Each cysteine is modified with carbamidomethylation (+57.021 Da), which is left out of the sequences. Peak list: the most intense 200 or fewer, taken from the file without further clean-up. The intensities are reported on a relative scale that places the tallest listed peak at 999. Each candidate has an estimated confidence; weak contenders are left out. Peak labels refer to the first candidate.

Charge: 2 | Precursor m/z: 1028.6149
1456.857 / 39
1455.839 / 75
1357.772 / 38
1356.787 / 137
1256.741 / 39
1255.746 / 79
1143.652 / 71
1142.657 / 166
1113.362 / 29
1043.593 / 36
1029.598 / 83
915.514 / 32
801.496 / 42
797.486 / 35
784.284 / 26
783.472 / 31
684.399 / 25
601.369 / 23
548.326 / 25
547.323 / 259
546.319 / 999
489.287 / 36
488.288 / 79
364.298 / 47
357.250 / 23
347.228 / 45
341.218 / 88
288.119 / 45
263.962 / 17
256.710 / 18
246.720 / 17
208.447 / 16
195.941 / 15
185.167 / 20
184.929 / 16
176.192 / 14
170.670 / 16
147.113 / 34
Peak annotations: 147.11 y1, 347.23 y3, 915.51 y8, 1043.59 y9, 1142.66 y10, 1356.79 y12, 1455.84 y13, 341.22 b3, 488.29 b4, 601.37 b5, 801.50 b7, 1255.75 b11, 783.47 b7-H2O, 185.17 a2, 489.29 b4 isotope, 1143.65 y10 isotope, 1256.74 b11 isotope
Rank 1: IVQFIVTLVQNNQLVSLK 99%
PTMs: none
Monoisotopic mass: 2055.2092 Da

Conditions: The sample is from Homo sapiens. Sample conditions: strain: U2OS; treatment: hydroxyurea; time: 24 h; extract: His10-SUMO-2 conjugate purification (denaturing). Cleavage enzyme: trypsin. Fragmentation technique: HCD.